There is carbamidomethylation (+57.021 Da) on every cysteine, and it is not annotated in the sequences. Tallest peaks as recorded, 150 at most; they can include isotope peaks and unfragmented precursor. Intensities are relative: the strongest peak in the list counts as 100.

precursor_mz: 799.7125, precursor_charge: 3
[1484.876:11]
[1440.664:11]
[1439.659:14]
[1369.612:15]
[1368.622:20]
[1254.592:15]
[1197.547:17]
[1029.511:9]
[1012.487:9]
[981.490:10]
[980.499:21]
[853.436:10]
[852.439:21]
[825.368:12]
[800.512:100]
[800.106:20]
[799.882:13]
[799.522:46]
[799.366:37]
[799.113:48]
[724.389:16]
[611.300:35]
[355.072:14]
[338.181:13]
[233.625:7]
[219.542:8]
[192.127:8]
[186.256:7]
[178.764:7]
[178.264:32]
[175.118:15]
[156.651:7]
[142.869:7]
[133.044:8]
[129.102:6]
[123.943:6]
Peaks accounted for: y4 = 611.300, y6 = 852.439, y7 = 980.499, y11 = 1368.622, y9 = 1197.547, y5 = 724.389, y1 = 175.118, y10 = 1254.592, y12 = 1439.659, y2 = 338.181, y12 isotope = 1440.664, y6 isotope = 853.436, b10 = 1029.511, b10-NH3 = 1012.487, Imm-C(cam) = 133.044
Candidate: QKGTNVCAVANGGCQQLCLYR
Probability correct: 0.99
Other candidates: none in contention
Mods: only the fixed ones
Formula: C97H161N33O32S3
Calculated mass: 2396.1148 Da
Precursor mass error: +0.4 ppm
Matched intensity: 36%
Stretches of unproven order: Q1-V9, G13-C14, C18-L19

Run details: The sample under study is from Mus musculus. Sample details: material: liver; time: adult; extract: 80S ribosome (monosome) proteins. Peptides were produced with trypsin as the protease. Fragmentation: HCD; instrument: Orbitrap Fusion Lumos.